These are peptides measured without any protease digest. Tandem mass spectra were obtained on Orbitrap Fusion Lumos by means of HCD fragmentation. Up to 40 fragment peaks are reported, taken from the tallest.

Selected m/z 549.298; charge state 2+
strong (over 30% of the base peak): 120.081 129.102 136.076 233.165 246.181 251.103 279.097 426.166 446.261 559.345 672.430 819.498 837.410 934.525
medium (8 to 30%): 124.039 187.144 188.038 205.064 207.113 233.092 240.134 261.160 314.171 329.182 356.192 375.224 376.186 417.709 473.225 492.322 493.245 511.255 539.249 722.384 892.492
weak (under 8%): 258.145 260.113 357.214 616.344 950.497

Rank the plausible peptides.
YDFLIAEKV
Confidence in the match: almost certain

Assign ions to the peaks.
246.18 y2
375.22 y3
446.26 y4
559.35 y5
672.43 y6
819.50 y7
934.53 y8
279.10 b2
426.17 b3
539.25 b4
357.21 y3-H2O
251.10 a2
511.26 a4
233.17 int(FL-CO)
240.13 int(EK-H2O)
258.15 int(EK)
261.16 int(FL)
314.17 int(IAE)
329.18 int(AEK)
376.19 int(DFL)
120.08 F immonium
136.08 Y immonium

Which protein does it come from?
Solute carrier family 12 member 8 (SLC12A8, A0AV02), residues 297 to 305.

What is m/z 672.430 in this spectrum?
The peak at m/z 672.430 is assigned to y6, which represents the last 6 residues (LIAEKV), charge 1+.

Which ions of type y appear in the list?
y2, y3, y4, y5, y6, y7 and y8.